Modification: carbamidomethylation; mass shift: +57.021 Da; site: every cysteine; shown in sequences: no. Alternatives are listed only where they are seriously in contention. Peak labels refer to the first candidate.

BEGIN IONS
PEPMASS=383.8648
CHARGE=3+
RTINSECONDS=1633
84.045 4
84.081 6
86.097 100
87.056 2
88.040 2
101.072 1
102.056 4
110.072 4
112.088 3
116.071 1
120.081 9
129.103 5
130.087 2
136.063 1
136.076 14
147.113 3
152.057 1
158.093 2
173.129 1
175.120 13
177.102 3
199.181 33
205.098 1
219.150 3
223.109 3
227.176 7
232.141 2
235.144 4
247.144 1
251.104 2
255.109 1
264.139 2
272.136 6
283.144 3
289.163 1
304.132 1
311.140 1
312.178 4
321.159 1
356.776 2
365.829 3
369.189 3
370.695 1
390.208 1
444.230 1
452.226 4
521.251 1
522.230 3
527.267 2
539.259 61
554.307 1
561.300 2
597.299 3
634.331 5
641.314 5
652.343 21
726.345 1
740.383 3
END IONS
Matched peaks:
* 175.120 = y1
* 390.208 = y3
* 527.267 = y4
* 264.139 = y4++
* 641.314 = y5
* 321.159 = y5++
* 740.383 = y6
* 370.695 = y6++
* 444.230 = y7++
* 158.093 = y1-NH3
* 235.144 = a2
* 87.056 = immonium N
* 110.072 = immonium H
* 112.088 = immonium R-NH3
* 120.081 = immonium F
* 136.076 = immonium Y
Plausible peptides:
- VYFVNHNTR: highly likely, 95%
PTMs: none | Elemental formula: C52H76N16O14 | Calculated monoisotopic mass: 1148.5727 Da | Bond coverage: 6 of 8 | Protein: E3 ubiquitin-protein ligase Itchy homolog (ITCH, Q96J02) | Residues: 454-462
Likely co-fragmented peptide: RPDLDEIHR, 3+, precursor 384.20. Ions: y2 312.178, b3 369.189, y4 554.307, b5 597.299, b6 726.345

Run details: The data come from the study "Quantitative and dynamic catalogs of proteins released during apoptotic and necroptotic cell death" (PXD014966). Sample: Homo sapiens. The sample: time: 3 h; method: label-free. Enzymatic digestion was performed using trypsin. Spectra were acquired by HCD fragmentation.